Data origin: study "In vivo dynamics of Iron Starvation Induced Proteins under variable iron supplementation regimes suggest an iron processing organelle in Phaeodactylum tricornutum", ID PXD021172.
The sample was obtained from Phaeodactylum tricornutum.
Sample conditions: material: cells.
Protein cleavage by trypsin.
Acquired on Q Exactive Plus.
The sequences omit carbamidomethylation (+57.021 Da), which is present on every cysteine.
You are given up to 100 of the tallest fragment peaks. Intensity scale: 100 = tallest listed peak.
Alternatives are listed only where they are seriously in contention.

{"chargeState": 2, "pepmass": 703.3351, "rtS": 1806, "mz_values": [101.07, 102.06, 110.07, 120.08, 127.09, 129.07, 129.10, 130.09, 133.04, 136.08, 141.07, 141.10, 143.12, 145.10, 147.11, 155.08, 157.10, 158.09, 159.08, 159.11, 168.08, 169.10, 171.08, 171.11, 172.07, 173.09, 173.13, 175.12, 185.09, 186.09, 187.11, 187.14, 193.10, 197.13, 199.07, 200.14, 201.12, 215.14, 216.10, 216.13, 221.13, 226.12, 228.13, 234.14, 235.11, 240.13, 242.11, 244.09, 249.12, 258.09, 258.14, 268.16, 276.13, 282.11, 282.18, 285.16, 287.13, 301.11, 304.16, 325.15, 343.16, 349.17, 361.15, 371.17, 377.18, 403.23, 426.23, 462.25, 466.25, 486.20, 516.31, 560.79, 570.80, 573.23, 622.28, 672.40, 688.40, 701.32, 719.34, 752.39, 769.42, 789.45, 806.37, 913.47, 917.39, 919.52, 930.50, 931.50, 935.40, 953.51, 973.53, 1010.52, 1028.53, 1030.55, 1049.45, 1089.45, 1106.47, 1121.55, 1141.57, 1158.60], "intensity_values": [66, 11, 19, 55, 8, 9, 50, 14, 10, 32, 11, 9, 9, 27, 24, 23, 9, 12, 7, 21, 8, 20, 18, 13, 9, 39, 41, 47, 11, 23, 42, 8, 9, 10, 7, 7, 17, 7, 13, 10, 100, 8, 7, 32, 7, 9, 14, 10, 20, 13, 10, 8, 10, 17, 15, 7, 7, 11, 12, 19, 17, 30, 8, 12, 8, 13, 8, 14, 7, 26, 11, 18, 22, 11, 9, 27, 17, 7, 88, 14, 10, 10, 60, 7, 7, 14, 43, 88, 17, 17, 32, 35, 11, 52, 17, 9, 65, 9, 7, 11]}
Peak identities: {"102.06": "imm. E", "129.10": "y1-H2O+", "130.09": "y1-NH3+", "133.04": "imm. C(cam)", "147.11": "y1+", "159.11": "a2+", "169.10": "b2-H2O+", "187.11": "b2+", "216.13": "y2-H2O+", "234.14": "y2+", "240.13": "SIG-H2O internal", "258.14": "SIG internal", "282.18": "b3-H2O+", "285.16": "IGN internal", "301.11": "GNE internal", "349.17": "y3+", "371.17": "PCI internal", "462.25": "y4+", "486.20": "PCID internal", "573.23": "PCIDS internal", "622.28": "y5+", "701.32": "y6-H2O+", "719.34": "y6+", "806.37": "y7+", "917.39": "y8-H2O+", "935.40": "y8+", "1049.45": "y9+", "1089.45": "y10-NH3+", "1106.47": "y10+"}
Rank 1: VSIGNESPCIDSK (0.99)
PTMs: only the fixed ones; Intensity explained: 33%; Bonds covered: 11 of 12; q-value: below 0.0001; Source protein: phosphoribosylformylglycinamidine synthase (PHATRDRAFT_17772, B7FQE5); Species: Phaeodactylum tricornutum; Measured neutral mass: 1404.656 Da; Residues the ladder does not order: V1-S2